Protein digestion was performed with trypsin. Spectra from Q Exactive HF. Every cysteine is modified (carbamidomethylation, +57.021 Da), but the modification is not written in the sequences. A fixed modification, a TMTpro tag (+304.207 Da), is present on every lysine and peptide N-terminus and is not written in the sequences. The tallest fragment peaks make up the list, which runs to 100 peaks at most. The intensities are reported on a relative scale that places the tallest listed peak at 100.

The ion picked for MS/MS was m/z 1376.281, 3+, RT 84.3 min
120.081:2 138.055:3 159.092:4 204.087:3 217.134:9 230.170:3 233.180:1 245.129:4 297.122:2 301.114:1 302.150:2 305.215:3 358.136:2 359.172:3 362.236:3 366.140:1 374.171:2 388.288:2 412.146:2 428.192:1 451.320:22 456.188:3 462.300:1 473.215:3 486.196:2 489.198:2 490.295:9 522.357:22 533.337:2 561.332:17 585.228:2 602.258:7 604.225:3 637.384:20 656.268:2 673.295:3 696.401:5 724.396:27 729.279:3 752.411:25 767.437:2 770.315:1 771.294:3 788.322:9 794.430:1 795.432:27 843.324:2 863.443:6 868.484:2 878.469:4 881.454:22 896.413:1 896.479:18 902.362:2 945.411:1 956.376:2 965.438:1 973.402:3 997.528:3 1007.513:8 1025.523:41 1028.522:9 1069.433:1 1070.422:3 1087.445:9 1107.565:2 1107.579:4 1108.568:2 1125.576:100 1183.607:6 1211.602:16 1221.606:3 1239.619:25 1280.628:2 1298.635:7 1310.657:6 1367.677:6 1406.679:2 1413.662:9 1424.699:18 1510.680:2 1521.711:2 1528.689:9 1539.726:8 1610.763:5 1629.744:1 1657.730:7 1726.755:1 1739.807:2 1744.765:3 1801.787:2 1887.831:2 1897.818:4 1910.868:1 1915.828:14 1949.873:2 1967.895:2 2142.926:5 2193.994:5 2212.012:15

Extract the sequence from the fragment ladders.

Precursor: m/z 1376.281; charge: 3+; neutral mass: 4125.821 Da.

Reading the y ions from the C-terminus, with water plus a proton (19.018) as the start:
y1 451.320: +432.302 = K(+304.21)
y2 522.357: +71.037 = A
y3 637.384: +115.027 = D
y4 752.411: +115.027 = D
y5 881.454: +129.043 = E
y6 1028.522: +147.068 = F
y7 1125.576: +97.054 = P
y8 1239.619: +114.043 = N
y9 1310.657: +71.038 = A
y10 1367.677: +57.020 = G
y11 1424.699: +57.022 = G
y12 1539.726: +115.027 = maybe D
y13 1610.763: +71.037 = A
y14 1739.807: +129.044 = E
y16 1910.868: +171.061 = a gap that fits G + N (order open)
y17 1967.895: +57.027 = G
y19 2212.012: +244.117 = a gap that fits F + P, or L/I + M (order open)
MH+ minus the last y ion: 1914.82 = residues not identified by this step

b ladder, read from the N-terminal end, beginning with a proton (1.007):
b1 362.236: +361.229 = G with the terminal +304.21
b2 490.295: +128.059 = Q
b3 561.332: +71.037 = A
b4 724.396: +163.064 = Y
b5 795.432: +71.036 = A
b6 896.479: +101.047 = T
b7 1025.523: +129.044 = E
b8 1211.602: +186.079 = W
b9 1298.635: +87.033 = S
b10 1413.662: +115.027 = D
b11 1528.689: +115.027 = D
b12 1657.730: +129.041 = E
b13 1744.765: +87.035 = S
b14 1801.787: +57.022 = G
b15 1915.828: +114.041 = N

Reading, N- to C-terminus: GQAYATEWSDDESGN<244.117>G<171.061>EA<115.027>GGANPFEDDAK (unresolved stretches are given as masses).

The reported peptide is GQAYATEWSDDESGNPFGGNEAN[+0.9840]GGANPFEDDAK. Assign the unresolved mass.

244.117: PF, 244.121 by calculation
171.061: GN, 171.064 by calculation
115.027: N[+0.9840], 115.027 by calculation
The peptide's calculated mass is 4125.823 Da.

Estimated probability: 99%
Assigned peaks: {"120.081": "imm. F", "159.092": "imm. W", "217.134": "PF-CO internal", "245.129": "PF internal", "301.114": "GNE internal", "302.150": "PFG internal", "305.215": "whole tag", "358.136": "GGNE internal", "359.172": "NPF internal", "362.236": "b1", "374.171": "PFE internal", "451.320": "y1", "462.300": "a2", "473.215": "PFGGN internal", "489.198": "PFED internal", "490.295": "b2", "522.357": "y2", "533.337": "a3", "561.332": "b3", "602.258": "PFGGNE internal", "604.225": "PFEDD internal", "637.384": "y3", "696.401": "a4", "724.396": "b4", "752.411": "y4", "767.437": "a5", "795.432": "b5", "863.443": "y5-H2O", "868.484": "a6", "878.469": "b6-H2O", "881.454": "y5", "896.479": "b6", "997.528": "a7", "1007.513": "b7-H2O", "1025.523": "b7", "1028.522": "y6", "1107.565": "y7-H2O", "1108.568": "y7-H2O isotope", "1125.576": "y7", "1183.607": "a8", "1211.602": "b8", "1221.606": "y8-H2O", "1239.619": "y8", "1280.628": "b9-H2O", "1298.635": "b9", "1310.657": "y9", "1367.677": "y10", "1406.679": "y11-H2O", "1413.662": "b10", "1424.699": "y11", "1510.680": "b11-H2O", "1521.711": "y12-H2O", "1528.689": "b11", "1539.726": "y12", "1610.763": "y13", "1629.744": "a12", "1657.730": "b12", "1726.755": "b13-H2O", "1739.807": "y14", "1744.765": "b13", "1801.787": "b14", "1887.831": "a15", "1897.818": "b15-H2O", "1910.868": "y16", "1915.828": "b15", "1949.873": "y17-H2O", "1967.895": "y17", "2142.926": "b17-NH3", "2193.994": "y19-H2O", "2212.012": "y19"}